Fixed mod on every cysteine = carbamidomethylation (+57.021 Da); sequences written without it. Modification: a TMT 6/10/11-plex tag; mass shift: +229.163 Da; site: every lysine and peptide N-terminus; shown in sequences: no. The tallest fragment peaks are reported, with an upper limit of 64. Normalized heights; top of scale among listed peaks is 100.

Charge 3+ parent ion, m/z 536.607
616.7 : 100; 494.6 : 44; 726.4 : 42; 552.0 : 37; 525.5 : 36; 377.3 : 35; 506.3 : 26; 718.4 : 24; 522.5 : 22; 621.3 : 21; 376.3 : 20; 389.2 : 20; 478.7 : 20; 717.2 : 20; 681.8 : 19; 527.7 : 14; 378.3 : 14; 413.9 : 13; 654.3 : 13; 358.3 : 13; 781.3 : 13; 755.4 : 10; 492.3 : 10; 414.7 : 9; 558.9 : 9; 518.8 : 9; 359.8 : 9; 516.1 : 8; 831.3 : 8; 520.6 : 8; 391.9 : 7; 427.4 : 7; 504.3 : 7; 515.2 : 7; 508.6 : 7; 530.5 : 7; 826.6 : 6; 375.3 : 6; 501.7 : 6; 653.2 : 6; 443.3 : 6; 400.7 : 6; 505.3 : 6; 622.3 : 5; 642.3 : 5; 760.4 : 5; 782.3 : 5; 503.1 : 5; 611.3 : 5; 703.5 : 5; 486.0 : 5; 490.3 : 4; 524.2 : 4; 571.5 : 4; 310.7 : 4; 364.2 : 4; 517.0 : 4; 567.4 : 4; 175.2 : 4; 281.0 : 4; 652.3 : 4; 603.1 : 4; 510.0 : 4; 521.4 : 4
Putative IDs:
#1 FEDRLPEDMAR, confident, 99%
Formula: C66[13C]4H111N18[15N]O22S | Explained intensity: 46% | Cleavages seen: 6 of 10 | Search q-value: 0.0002 | Precursor neutral mass: 1606.799 Da | Residues the ladder does not order: F1-E2, D3-R4, P6-E7, D8-M9
What each peak is:
| m/z | ion |
|---|---|
| 175.2 | y1 +R |
| 492.3 | y4 +DMA |
| 718.4 | y6 +PE |
| 359.8 | y6 2+ |
| 552.0 | y9 2+ +DRL |
| 506.3 | b2 +FE |
| 389.2 | b4 2+ +DR |
| 558.9 | b7 2+ +LPE |
| 681.8 | b9 2+ +DM |
| 717.2 | b10 2+ +A |
| 760.4 | b4-NH3 |
| 377.3 | y3 or b1 |
| 494.6 | b6 2+ or y8 2+ |
| 616.7 | y10 2+ or b8 2+ |
| 621.3 | y5 or b3 |

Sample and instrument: The sample was prepared from Homo sapiens. Recorded for this sample: run type: fraction series; material: hiPSC-derived pancreatic endocrine cells and adult pancreatic islets (mixed in TMT pool); extract: basic pH reversed-phase peptide fraction. Protease for the digest: trypsin. Acquired on Orbitrap Fusion with CID. Fragment masses are of low resolution, good to about 0.5 m/z.